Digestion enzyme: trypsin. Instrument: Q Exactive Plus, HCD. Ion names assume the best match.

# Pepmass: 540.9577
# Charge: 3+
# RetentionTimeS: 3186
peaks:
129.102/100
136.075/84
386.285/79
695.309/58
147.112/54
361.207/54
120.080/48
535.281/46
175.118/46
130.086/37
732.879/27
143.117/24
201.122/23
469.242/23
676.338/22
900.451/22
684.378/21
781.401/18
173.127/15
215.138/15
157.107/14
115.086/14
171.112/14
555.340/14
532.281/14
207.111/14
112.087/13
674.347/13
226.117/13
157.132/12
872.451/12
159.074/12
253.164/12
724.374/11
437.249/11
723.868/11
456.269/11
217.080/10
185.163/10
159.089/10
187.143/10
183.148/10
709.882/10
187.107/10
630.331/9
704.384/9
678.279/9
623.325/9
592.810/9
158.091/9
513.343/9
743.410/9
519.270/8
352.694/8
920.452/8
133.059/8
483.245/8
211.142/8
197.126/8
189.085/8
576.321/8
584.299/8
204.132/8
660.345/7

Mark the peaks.
Imm-Y = 136.075 | y5 2+ = 361.207 | parent-NH3 3+ = 535.281 | y1 = 175.118 | y11 2+ = 732.879 | y7 2+ = 469.242 | y10 2+ = 676.338 | b7 = 900.451 | b5 = 684.378 | y1-H2O = 157.107 | b4 = 555.340 | Imm-R-NH3 = 112.087 | b2-NH3 = 253.164 | b11 2+ isotope = 724.374 | y3 = 437.249 | b11 2+ = 723.868 | b3 = 456.269 | Imm-W = 159.089 | y5-NH3 = 704.384 | b9 2+ = 592.810 | y1-NH3 = 158.091 | y5-NH3 2+ = 352.694 | y7-NH3 = 920.452 | y4-NH3 = 576.321 | b9-NH3 2+ = 584.299

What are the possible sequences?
{"RLWVESEQRYVR": "99%"}